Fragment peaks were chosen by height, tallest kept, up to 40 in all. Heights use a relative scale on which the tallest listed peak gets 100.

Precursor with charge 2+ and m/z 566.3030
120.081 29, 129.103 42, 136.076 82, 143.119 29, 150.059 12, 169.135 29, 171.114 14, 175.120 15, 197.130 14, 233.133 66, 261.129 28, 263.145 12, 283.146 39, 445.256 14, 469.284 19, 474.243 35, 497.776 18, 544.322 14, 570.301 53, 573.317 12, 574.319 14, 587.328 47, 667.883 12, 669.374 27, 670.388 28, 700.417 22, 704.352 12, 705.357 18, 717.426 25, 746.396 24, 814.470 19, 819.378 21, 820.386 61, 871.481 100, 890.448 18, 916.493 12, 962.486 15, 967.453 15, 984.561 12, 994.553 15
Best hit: M(+15.99)LGNLINQGR, 0.99
Elemental formula: C46H82N16O15S
Calculated mass: 1130.5866 Da
Mass error: +4.3 ppm
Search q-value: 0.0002
Protein: NADH-quinone oxidoreductase subunit B (C3Y92_19025, A0A4P6HUP2)
Position in protein: 1-10
Stretches of unproven order: G3-N4, N7-G9
Annotation:
120.081 29 n/a, 129.103 42 n/a, 136.076 82 n/a, 143.119 29 n/a, 150.059 12 n/a, 169.135 29 n/a, 171.114 14 n/a, 175.120 15 y1, 197.130 14 b2-CH4SO, 233.133 66 a2, 261.129 28 b2, 263.145 12 n/a, 283.146 39 n/a, 445.256 14 n/a, 469.284 19 n/a, 474.243 35 y4, 497.776 18 n/a, 544.322 14 n/a, 570.301 53 y5-NH3, 573.317 12 n/a, 574.319 14 n/a, 587.328 47 y5, 667.883 12 n/a, 669.374 27 n/a, 670.388 28 n/a, 700.417 22 y6, 704.352 12 n/a, 705.357 18 n/a, 717.426 25 n/a, 746.396 24 n/a, 814.470 19 n/a, 819.378 21 n/a, 820.386 61 n/a, 871.481 100 y8, 890.448 18 n/a, 916.493 12 n/a, 962.486 15 n/a, 967.453 15 n/a, 984.561 12 y9, 994.553 15 n/a

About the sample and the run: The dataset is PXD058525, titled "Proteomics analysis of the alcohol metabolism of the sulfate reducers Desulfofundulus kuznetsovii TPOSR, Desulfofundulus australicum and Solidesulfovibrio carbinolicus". Sample details: material: cells; genotype: wild type; treatment: electron donor: ethanol; dose: 20 mM; medium: sulfate basal medium with cobalt and vitamin B12; time: mid-exponential phase. The proteins had been digested by trypsin. Measured on Orbitrap Exploris 480 (HCD).